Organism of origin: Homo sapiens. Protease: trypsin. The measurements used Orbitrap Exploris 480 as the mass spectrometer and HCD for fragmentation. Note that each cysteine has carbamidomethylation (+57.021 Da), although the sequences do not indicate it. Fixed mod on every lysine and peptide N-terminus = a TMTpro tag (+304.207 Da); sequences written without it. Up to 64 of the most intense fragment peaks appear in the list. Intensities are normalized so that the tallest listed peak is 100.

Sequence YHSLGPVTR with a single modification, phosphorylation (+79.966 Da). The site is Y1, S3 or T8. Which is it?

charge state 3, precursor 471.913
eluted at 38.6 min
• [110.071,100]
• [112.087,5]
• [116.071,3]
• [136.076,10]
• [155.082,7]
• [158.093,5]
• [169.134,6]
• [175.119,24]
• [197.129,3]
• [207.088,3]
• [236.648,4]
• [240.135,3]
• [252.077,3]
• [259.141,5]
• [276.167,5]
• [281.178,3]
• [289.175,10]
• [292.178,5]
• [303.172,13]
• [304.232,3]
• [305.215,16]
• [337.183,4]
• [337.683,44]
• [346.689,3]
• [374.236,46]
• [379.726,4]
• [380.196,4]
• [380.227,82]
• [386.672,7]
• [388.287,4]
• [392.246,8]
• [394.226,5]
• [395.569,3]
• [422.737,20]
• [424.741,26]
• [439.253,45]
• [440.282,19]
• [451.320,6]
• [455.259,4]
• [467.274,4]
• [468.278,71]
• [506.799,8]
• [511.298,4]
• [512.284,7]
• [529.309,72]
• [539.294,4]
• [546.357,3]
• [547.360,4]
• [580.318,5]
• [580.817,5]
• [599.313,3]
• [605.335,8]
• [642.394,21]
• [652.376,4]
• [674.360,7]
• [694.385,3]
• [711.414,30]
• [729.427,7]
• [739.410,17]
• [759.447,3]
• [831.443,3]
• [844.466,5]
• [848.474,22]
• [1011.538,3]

On the basis of b2++ at 303.172, b1 at 468.278 and b2 at 605.335, the site that fits is S3, not Y1. With the modification on S3 there is a fit to b3++ at 386.672, y5 at 529.309 and y6 at 642.394; with it on T8 there is not. The peptide is YHS[Phospho]LGPVTR; the site is S3.

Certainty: very high
Peaks accounted for: 110.071 [H immonium] | 112.087 [R-NH3 immonium] | 136.076 [Y immonium] | 155.082 [int. GP] | 158.093 [y1-NH3] | 169.134 [int. PV-CO] | 175.119 [y1] | 197.129 [int. PV] | 236.648 [y4++] | 259.141 [y2-NH3] | 276.167 [y2] | 303.172 [b2++] | 305.215 [tag ion] | 337.683 [b3-H3PO4++] | 386.672 [b3++] | 394.226 [b4-H3PO4++] | 422.737 [b5-H3PO4++] | 424.741 [y8-H3PO4++] | 439.253 [prec-H3PO4+++] | 440.282 [a1] | 455.259 [y4-NH3] | 468.278 [b1] | 511.298 [y5-H2O] | 512.284 [y5-NH3] | 529.309 [y5] | 605.335 [b2] | 642.394 [y6] | 674.360 [b3-H3PO4] | 711.414 [y7-H3PO4] | 844.466 [b5-H3PO4] | 848.474 [y8-H3PO4]